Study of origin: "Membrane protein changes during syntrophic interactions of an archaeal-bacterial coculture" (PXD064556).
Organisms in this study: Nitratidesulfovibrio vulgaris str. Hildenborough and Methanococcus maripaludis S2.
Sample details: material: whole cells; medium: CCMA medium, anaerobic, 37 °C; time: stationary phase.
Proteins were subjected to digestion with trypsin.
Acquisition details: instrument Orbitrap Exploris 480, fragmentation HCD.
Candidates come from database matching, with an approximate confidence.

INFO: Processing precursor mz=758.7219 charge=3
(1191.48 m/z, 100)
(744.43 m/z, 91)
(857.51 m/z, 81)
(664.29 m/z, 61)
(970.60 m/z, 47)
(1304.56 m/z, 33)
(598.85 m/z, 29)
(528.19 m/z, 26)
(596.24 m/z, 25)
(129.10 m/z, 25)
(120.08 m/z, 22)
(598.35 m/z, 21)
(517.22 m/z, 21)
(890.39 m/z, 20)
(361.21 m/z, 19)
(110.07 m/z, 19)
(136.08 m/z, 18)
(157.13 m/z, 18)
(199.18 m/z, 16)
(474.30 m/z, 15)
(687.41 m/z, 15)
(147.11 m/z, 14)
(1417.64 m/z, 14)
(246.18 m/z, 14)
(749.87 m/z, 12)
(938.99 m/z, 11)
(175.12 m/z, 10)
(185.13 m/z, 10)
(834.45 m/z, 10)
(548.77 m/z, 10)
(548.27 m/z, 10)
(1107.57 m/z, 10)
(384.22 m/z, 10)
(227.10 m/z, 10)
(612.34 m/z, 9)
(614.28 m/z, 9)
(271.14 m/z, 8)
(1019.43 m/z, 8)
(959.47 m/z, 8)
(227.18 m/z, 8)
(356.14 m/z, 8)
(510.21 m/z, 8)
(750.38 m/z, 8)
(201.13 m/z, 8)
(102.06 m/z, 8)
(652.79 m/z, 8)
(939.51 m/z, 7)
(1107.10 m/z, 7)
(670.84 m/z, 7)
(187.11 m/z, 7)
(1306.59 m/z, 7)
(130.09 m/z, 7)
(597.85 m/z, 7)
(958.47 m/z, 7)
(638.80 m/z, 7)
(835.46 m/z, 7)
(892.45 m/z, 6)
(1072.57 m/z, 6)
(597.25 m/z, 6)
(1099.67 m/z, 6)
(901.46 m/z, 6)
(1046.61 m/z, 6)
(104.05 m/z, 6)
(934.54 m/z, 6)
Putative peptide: MRNDFPEEGDIIIGNVIDVK [very high]
Modifications: none
Monoisotopic mass: 2273.1362 Da
Error: +3.4 ppm
Explained intensity: 68%
Backbone bonds with an ion: 13 of 19
Source protein: Translation initiation factor 2 subunit alpha (aIF2 alpha, Q6LWK2)
Location: 1-20
Residues whose order the peaks leave open: M1-D4, P6-E7, G9-D10, N15-V16
Assigned peaks: 147.11 (y1+); 246.18 (y2+); 361.21 (y3+); 474.30 (y4+); 687.41 (y6+); 744.43 (y7+); 857.51 (y8+); 970.60 (y9+); 517.22 (b4+); 664.29 (b5+); 890.39 (b7+); 1019.43 (b8+); 510.21 (b8++); 1191.48 (b10+); 596.24 (b10++); 1304.56 (b11+); 1417.64 (b12+); 129.10 (y1-H2O+); 130.09 (y1-NH3+); 199.18 (internal-II-CO); 227.10 (internal-PE); 227.18 (internal-II); 271.14 (internal-GNV); 356.14 (internal-PEE); 384.22 (internal-IGNV); 528.19 (internal-PEEGD); 102.06 (imm. E); 104.05 (imm. M); 120.08 (imm. F)